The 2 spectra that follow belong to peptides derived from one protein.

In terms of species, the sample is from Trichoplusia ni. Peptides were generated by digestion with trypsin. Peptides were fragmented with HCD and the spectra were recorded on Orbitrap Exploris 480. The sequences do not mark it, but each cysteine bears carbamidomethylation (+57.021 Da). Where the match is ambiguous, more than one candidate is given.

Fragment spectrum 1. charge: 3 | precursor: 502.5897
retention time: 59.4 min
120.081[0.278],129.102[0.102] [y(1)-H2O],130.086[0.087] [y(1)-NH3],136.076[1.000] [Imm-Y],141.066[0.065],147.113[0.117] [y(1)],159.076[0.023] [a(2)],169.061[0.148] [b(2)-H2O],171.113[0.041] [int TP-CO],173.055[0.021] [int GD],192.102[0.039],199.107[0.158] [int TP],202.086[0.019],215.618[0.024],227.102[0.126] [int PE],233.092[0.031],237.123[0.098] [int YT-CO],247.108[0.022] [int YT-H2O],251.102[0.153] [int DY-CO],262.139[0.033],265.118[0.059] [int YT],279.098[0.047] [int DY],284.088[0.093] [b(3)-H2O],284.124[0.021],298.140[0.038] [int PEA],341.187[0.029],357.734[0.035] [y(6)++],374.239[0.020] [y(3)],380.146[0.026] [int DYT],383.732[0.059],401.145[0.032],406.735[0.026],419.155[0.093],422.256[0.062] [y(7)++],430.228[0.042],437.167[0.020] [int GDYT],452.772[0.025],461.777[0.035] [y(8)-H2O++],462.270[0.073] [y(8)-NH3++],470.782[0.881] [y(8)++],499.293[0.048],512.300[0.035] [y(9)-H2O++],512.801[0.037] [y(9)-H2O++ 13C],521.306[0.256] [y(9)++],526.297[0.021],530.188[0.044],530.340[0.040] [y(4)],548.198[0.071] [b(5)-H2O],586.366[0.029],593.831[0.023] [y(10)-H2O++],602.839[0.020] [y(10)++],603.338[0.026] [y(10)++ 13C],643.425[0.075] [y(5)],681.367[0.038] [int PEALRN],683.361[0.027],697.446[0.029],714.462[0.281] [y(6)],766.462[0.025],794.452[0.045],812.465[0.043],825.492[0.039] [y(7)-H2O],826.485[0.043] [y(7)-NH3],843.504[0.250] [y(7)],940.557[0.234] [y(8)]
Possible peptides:
#1 EGDYTPEALRNLK (0.99)

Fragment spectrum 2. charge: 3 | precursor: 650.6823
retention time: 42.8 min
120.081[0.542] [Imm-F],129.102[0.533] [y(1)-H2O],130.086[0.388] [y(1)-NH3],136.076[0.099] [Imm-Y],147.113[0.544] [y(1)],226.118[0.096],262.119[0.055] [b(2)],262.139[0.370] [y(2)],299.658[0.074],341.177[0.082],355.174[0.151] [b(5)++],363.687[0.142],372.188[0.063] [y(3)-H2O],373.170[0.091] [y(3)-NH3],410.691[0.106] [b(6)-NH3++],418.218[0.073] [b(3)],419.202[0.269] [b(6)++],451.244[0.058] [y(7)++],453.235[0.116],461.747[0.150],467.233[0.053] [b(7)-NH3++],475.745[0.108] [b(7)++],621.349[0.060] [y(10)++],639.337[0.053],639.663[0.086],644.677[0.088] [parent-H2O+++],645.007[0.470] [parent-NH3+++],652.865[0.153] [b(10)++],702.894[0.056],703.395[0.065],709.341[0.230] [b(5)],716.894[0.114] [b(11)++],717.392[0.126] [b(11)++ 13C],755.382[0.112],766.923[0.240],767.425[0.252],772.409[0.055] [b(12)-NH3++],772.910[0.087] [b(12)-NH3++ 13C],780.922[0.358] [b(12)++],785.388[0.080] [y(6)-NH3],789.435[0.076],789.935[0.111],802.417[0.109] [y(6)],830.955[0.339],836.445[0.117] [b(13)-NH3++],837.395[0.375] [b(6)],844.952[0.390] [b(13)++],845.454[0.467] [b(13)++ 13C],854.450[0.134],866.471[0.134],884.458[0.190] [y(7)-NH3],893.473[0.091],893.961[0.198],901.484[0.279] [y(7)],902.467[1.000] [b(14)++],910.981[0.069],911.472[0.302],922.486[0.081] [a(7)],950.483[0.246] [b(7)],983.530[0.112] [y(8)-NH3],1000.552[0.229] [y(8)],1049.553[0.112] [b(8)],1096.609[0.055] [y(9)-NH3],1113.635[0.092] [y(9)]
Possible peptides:
#1 FNRYQQLVVRQQQDK (0.99)

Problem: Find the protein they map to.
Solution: Eukaryotic translation initiation factor 3 subunit H (LOC113501042, A0A7E5WAY5).

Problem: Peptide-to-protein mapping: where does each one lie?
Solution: EGDYTPEALRNLK (159-171), FNRYQQLVVRQQQDK (240-254).

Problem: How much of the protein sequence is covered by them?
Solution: Together they cover 28 out of 337 residues (8%).